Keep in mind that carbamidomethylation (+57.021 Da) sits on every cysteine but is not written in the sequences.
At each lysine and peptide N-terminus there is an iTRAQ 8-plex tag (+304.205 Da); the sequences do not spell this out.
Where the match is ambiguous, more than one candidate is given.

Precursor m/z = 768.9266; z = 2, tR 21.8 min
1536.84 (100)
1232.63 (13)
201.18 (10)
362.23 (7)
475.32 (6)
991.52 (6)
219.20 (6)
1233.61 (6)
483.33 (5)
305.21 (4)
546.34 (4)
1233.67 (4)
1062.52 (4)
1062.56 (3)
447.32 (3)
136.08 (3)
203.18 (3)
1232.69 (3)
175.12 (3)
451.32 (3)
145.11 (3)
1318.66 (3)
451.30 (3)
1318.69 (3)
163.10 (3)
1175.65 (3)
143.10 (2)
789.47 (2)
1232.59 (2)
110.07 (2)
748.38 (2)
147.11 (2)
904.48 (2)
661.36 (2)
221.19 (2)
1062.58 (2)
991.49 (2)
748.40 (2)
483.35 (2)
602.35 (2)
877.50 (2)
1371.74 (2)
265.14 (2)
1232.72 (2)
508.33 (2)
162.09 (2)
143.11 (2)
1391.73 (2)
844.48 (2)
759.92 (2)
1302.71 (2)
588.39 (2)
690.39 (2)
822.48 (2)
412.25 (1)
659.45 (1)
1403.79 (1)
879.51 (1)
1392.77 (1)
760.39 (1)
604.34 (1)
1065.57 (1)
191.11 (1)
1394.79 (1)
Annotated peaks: 175.12 = y1+, 362.23 = b1+, 447.32 = a2+, 475.32 = b2+, 748.38 = y8+, 759.92 = precursor-H2O++, 789.47 = b6+, 904.48 = y10+, 991.49 = y11+, 1062.52 = y12+, 1536.84 = precursor+
Peptide candidates:
1) GLASGVSGMAGLGR (highly likely)
Elemental formula: C57[13C]7H113N20[15N]O20S
Theoretical neutral mass: 1535.8397 Da
Matched intensity: 48%
Cleavages seen: 6 of 13
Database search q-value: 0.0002
Protein match: Peptidase A1 domain-containing protein (Ahy_A06g026521, A0A445CKP1)
Neutral mass: 1535.839 Da
Residues the ladder does not order: G5-V6, S7-G13

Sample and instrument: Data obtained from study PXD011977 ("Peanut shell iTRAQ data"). In terms of species, the sample is from Arachis hypogaea. Recorded for this sample: run type: fraction series; material: shell; extract: high-pH reversed-phase peptide fraction; itraq channels: mixed treatment conditions. Proteolytic enzyme: trypsin. Spectra from TripleTOF 5600.